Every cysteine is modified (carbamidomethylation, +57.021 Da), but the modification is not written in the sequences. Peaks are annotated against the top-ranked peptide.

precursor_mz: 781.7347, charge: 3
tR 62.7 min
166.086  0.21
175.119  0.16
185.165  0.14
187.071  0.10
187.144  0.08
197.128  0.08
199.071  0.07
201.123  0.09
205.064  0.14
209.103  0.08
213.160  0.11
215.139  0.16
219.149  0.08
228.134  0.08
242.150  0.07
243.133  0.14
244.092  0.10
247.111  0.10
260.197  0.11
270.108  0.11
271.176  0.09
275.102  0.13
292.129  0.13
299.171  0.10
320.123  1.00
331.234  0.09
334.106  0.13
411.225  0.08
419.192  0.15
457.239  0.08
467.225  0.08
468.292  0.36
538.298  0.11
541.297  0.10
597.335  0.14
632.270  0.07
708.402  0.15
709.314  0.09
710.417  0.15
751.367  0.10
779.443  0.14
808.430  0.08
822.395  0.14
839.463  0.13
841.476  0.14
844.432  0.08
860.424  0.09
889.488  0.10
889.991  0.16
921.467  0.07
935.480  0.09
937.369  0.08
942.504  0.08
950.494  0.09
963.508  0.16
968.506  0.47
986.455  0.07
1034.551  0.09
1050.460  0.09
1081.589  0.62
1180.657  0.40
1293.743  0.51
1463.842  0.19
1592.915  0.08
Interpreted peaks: y2 +LK 260.20, y3 +A 331.23, y4 +H 468.29, y10 1180.66, y11 +L 1293.74, y13 +GI 1463.84, y17 2+ 889.49, b3 +DGF 320.12, b4 +V 419.19, b10 937.37, b11 +I 1050.46, b11-CH4SO 986.46, a3 292.13, internal-AGI 242.15, internal-GEG 244.09, internal-GAGI 299.17, internal-M(+15.99)GE 334.11, y17 2+ 13C 889.99
Hits:
* DGFVM(+15.99)GEGAGILILEELDHALK (90%)
Mods: oxidation on M5
Bond coverage: 10 of 21
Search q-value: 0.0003
Stretches of unproven order: D1-F3, G6-A9, I13-D18, L21-K22

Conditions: Sample details: organism: SEM1b microbial consortium (Ruminiclostridium thermocellum, Coprothermobacter proteolyticus, Methanothermobacter thermautotrophicus and others); material: cells from culture; medium: spruce cellulose medium; time: 13 h. Digestion: trypsin. Instrument: Q Exactive; fragmentation: HCD.